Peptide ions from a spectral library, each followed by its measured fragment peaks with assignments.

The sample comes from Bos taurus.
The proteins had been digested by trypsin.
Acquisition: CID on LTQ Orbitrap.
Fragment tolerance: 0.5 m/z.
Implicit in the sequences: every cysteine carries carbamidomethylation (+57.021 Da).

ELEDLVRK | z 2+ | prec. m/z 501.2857
215.07: 250 a2
225.02: 155 b2-H2O
244.89: 152
258.14: 147 y4 2+
303.21: 334 y2
315.78: 306 y5 2+
371.37: 394
380.41: 388 y6 2+
384.52: 165
402.23: 378 y3
436.77: 476 y7 2+
444.45: 154
450.83: 424
458.67: 191
461.51: 152
469.06: 218
469.84: 209
471.26: 147
515.42: 999 y4
516.30: 143 y4 isotope
529.60: 169
536.71: 252
549.58: 143
570.53: 437
582.00: 191
594.76: 212
597.88: 190
602.44: 352
607.05: 186
613.47: 220 y5-NH3
622.11: 264
630.54: 588 y5
641.38: 372
642.36: 311
656.23: 152
701.60: 266
743.74: 143
759.48: 655 y6
837.57: 344 b7-H2O
855.71: 214
ID confidence: 99%

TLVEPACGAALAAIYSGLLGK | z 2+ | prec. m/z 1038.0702
574.51: 124 y6
639.24: 107
641.37: 82
737.60: 244 y7
752.60: 116
817.03: 677 y17 2+
817.73: 201
850.71: 443 y8
851.78: 141 y8 isotope
855.90: 85
881.92: 206 y18 2+
899.59: 101 b9
921.70: 454 y9
922.78: 127 y9 isotope
931.37: 313 y19 2+
992.74: 399 y10
993.62: 153 y10 isotope
1065.58: 91 b11-H2O
1083.60: 93 b11
1105.57: 385 y11
1106.76: 102 y11 isotope
1129.77: 106
1154.65: 149 b12
1176.85: 368 y12
1207.59: 129 b13-H2O
1225.67: 153 b13
1266.83: 139
1267.98: 86
1304.82: 306 y14
1305.91: 187 y14 isotope
1321.73: 122
1338.69: 99 b14
1339.69: 127
1341.93: 113
1381.26: 106
1465.13: 142 y15
1632.91: 999 y17
1634.05: 579 y17 isotope
1871.96: 90 b19
1872.83: 92 b19 isotope
ID confidence: 99%

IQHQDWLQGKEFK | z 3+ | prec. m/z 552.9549
242.00: 87
294.21: 86 y2
395.72: 94 b6-H2O 2+
397.92: 65
469.52: 141
480.35: 78
501.07: 83
503.82: 89
509.43: 180 y8-H2O 2+ or y12-H2O 3+
511.71: 65
513.12: 80
518.44: 251 y8 2+
522.10: 151
608.46: 209 y5
616.83: 67
623.90: 80
626.44: 68
631.65: 109
636.08: 147
636.82: 67
640.25: 98 y10 2+
644.78: 87
673.71: 234 b11-H2O 2+
681.72: 92
682.44: 192 b11 2+
683.17: 122
691.27: 209
700.47: 70
708.41: 999 y11 2+
709.19: 148
718.58: 78 y6-H2O
719.71: 155
727.27: 124
742.74: 81
763.45: 137 y12-H2O 2+
764.25: 223
765.13: 112
772.57: 75 y12 2+
808.54: 78 b6
1150.74: 146 y9
ID confidence: 99%